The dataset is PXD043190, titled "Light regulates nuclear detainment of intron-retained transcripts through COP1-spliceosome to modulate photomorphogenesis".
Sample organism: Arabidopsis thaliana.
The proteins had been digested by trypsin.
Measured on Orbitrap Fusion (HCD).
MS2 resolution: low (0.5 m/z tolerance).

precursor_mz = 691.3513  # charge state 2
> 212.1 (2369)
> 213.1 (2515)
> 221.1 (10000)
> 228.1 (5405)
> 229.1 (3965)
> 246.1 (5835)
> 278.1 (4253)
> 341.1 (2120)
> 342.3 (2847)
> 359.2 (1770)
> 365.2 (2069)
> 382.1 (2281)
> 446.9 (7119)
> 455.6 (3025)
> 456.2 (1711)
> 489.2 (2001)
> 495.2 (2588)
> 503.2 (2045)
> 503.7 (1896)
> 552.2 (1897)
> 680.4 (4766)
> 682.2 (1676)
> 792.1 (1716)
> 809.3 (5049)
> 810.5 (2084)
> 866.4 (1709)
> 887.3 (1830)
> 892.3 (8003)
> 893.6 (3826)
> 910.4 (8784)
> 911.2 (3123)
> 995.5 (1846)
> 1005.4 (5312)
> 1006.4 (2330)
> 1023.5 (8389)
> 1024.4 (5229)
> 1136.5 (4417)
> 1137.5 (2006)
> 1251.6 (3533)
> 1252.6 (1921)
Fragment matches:
246.1	y2
359.2	y3
382.1	b3
495.2	b4
552.2	b5
680.4	b6
809.3	b7
910.4	b8
455.6	b8++
1023.5	b9
1136.5	b10
228.1	y2-H2O
342.3	y3-NH3
892.3	b8-H2O
1005.4	b9-H2O
995.5	a9
341.1	y3-H2O or b6++
682.2	precursor-H2O++
810.5	b7 isotope
911.2	b8 isotope
1006.4	b9-H2O isotope
1024.4	b9 isotope
1137.5	b10 isotope
Sequence: HDELGQETLLNL
Confidence in the match: 0.99
Mods: none
Calculated monoisotopic mass: 1380.6885 Da
Precursor mass error: -0.3 ppm
Share of listed intensity explained: 62%
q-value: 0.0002
Neutral mass: 1380.688 Da
Residues whose order the peaks leave open: H1-E3, N11-L12